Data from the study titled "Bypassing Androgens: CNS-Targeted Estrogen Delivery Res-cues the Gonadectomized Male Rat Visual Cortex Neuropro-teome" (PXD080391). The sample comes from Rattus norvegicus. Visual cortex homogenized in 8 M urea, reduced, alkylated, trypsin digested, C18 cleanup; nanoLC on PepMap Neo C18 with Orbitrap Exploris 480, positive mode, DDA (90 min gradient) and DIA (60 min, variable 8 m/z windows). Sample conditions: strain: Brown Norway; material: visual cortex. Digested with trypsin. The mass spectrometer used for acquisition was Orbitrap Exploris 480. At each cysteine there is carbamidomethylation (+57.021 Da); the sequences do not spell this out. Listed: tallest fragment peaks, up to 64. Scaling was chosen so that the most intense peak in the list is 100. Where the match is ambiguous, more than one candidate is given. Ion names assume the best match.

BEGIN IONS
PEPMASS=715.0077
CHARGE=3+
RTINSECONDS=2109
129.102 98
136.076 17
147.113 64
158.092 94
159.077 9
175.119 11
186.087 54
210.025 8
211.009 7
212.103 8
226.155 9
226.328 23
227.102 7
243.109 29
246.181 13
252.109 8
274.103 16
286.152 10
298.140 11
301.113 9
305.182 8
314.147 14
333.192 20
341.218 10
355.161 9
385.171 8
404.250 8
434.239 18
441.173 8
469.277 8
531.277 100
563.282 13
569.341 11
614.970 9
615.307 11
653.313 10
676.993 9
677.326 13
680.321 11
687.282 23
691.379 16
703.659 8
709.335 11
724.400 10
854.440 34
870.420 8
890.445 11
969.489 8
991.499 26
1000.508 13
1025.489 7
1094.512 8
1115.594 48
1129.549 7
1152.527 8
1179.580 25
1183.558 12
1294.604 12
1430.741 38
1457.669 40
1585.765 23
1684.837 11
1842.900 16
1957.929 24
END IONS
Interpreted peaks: {"y1": 147.113, "y2": 333.192, "y3": 434.239, "y4": 563.282, "y5": 691.379, "y6": 854.440, "y7": 991.499, "y9": 1179.580, "y10": 1294.604, "y11": 1457.669, "y12": 1585.765, "y13": 1684.837, "y15": 1842.900, "y15(3+)": 614.970, "y16": 1957.929, "y16(3+)": 653.313, "y17(3+)": 676.993, "b2": 186.087, "b3": 301.113, "y1-H2O": 129.102, "b5-H2O": 441.173, "a2": 158.092, "precursor-NH3(3+)": 709.335, "GT internal": 159.077, "DGT internal": 274.103, "imm(Y)": 136.076, "y15(3+) M+1": 615.307, "y17(3+) M+1": 677.326}
Proposed peptides:
1. NADGTVKYDSTHYKETWK, probability 99%
Mass error: -0.2 ppm | Matched intensity: 57% | Bond coverage: 15 of 17 | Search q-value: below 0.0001 | Protein's organism: Rattus norvegicus | Order taken from the database: G4-T5, S10-T11
Probable co-eluting peptide: AGNAPKDEIESAVK/2 at m/z 714.87, with b3 243.109, y2 246.181, b4 314.147, y4 404.250, y8 890.445, b10 1025.489, y10 1115.594, b12 1183.558